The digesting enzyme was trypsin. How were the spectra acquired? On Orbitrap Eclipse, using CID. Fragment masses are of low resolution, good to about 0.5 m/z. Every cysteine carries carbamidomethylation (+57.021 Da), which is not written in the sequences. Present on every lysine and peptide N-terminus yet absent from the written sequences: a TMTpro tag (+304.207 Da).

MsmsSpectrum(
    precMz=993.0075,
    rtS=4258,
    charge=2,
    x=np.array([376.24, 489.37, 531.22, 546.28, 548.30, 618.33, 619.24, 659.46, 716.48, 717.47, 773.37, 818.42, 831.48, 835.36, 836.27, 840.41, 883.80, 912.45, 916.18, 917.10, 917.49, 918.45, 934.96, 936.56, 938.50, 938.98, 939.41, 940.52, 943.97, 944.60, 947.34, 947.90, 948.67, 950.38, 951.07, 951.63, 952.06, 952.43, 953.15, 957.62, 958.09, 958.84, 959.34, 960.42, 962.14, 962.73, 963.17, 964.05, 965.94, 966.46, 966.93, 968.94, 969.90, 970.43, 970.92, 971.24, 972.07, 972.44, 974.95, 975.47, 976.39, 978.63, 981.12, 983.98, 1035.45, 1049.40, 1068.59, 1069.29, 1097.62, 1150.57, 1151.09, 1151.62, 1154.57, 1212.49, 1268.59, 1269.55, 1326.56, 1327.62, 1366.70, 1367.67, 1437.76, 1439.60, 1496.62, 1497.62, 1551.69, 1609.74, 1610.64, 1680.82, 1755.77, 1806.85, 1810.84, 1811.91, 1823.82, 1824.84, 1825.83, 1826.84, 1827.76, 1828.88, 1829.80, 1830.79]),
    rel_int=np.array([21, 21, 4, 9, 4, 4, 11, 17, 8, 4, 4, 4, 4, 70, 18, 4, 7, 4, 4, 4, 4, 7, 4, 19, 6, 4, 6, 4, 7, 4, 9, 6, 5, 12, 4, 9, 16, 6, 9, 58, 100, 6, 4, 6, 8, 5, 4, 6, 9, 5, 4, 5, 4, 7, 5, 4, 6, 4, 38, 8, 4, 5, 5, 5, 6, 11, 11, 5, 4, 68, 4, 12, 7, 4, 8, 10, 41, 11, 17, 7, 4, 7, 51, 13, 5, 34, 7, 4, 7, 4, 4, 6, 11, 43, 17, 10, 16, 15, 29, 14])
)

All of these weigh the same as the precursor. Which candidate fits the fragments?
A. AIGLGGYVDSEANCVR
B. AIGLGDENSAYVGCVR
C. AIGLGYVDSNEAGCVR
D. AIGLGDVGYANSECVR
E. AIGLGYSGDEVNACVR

A
Matched b and y ions: 24 for A, 15 for B, 13 for C, 16 for D and 16 for E.

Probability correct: 99%
Interpreted peaks:
b1	376.24
b2	489.37
y4-NH3	531.22
b3	546.28
y4	548.30
y5	619.24
b4	659.46
b5	716.48
b5 13C	717.47
b6	773.37
y7-NH3	818.42
y7	835.36
y7 13C	836.27
b7-H2O	918.45
b7	936.56
y8	950.38
precursor-H2O(2+)	983.98
b8	1035.45
y9	1049.40
b9	1150.57
y10	1212.49
y11	1269.55
y12	1326.56
y12 13C	1327.62
b11	1366.70
b11 13C	1367.67
b12	1437.76
y13	1439.60
y14	1496.62
y14 13C	1497.62
b13	1551.69
y15	1609.74
y15 13C	1610.64
b15	1810.84
b15 13C	1811.91